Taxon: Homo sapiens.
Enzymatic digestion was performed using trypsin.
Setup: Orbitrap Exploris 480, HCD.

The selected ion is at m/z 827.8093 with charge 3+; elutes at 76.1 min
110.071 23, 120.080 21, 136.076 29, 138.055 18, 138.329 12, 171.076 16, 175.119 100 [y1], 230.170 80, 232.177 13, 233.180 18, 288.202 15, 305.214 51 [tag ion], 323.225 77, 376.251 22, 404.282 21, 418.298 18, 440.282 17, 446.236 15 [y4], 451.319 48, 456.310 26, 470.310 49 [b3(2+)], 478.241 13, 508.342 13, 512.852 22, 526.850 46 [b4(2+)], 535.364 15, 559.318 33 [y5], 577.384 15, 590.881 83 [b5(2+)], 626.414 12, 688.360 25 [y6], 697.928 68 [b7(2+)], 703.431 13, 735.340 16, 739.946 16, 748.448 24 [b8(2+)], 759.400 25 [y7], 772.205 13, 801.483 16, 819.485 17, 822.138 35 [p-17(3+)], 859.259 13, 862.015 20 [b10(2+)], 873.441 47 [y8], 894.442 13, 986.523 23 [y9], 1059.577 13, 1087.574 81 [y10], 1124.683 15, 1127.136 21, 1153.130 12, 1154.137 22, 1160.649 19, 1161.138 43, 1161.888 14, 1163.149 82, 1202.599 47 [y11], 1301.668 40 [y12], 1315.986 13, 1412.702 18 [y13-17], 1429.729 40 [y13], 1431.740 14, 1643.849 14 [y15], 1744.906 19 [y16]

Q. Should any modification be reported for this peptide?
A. Yes (a TMTpro tag on the N-terminus and a TMTpro tag on K1).

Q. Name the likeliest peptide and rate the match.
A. [TMTpro]-K[TMTpro]TTLQVDTLNAELAAER
P(correct): 99%

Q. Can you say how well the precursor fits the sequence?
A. Referenced to the computed m/z of 827.8105, the error is -1.4 ppm.

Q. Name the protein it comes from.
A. Myosin-10 (MYH10, P35580), residues 1761 to 1777.

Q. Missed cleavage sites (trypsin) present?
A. The peptide has 1, after K1.

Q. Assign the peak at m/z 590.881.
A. m/z 590.881 is due to b5(2+), that is, the first 5 residues (KTTLQ), charge 2+.